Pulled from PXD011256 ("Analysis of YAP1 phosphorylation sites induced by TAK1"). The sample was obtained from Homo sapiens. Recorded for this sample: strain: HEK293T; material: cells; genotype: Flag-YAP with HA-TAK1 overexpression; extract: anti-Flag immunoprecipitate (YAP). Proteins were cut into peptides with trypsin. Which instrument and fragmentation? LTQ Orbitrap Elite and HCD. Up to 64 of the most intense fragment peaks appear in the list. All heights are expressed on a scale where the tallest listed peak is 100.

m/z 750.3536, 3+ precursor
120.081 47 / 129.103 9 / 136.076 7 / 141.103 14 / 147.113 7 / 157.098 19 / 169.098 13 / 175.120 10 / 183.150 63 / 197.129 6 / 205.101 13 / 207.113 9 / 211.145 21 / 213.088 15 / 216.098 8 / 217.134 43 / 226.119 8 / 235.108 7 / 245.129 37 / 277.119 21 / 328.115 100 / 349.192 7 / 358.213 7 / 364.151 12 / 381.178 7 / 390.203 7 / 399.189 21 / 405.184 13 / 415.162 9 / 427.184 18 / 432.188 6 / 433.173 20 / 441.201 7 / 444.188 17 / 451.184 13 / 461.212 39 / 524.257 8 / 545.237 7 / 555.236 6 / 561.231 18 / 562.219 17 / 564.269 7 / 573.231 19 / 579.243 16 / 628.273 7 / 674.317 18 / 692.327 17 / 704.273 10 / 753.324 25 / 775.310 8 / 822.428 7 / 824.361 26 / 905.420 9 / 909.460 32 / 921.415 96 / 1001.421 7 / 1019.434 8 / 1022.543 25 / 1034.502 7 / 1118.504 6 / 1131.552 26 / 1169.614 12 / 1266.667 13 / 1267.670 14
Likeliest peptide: QSSFEIPDDVPLPAGWEM[+31.9898]AK (weak, 50%); QSSFEIPDDVPLPAGW[+31.9898]EMAK (very weak, 35%); other (very weak, 15%)
The site of the modification is ambiguous.
Protein match: Transcriptional coactivator YAP1 (YAP1, P46937) | Protein positions: 162-181 | Precursor neutral mass: 2248.039 Da
Peaks accounted for (best match):
  147.113 y1
  381.178 y3
  753.324 y6
  824.361 y7
  921.415 y8
  461.212 y8 2+
  1034.502 y9
  1131.552 y10
  216.098 b2
  579.243 b5
  692.327 b6
  1019.434 b9
  1118.504 b10
  129.103 y1-H2O
  364.151 y3-NH3
  432.188 b4-H2O
  433.173 b4-NH3
  561.231 b5-H2O
  562.219 b5-NH3
  674.317 b6-H2O
  1001.421 b9-H2O
  226.119 internal-PAG
  328.115 internal-PDD
  390.203 internal-FEI
  427.184 internal-PDDV
  441.201 internal-IPDD
  444.188 internal-AGWE
  451.184 internal-SSFE
  704.273 internal-PAGWEM[+31.9898]
  120.081 immonium F